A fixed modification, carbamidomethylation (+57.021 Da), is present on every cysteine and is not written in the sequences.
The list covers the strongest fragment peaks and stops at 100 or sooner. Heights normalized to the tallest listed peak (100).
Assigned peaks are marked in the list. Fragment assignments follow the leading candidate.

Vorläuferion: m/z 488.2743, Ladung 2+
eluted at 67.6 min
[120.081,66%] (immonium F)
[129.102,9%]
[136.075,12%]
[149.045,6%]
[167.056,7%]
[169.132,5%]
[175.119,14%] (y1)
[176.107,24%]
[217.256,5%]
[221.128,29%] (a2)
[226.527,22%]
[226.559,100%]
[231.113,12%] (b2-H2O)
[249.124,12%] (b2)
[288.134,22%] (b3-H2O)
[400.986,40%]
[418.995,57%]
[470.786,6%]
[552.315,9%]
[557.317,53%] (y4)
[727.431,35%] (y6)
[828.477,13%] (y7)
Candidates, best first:
#1 FTGLPVWR: near certain, 99%
Mods: none
Formula: C48H70N12O10
Theoretical neutral mass: 974.5338 Da
Mass error: +0.3 ppm
Matched intensity: 46%
Bonds covered: 4 of 7
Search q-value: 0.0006
Measured neutral mass: 974.534 Da

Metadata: Derived from Fomitopsis pinicola. The digest was prepared with trypsin. Recorded on Orbitrap Exploris 480.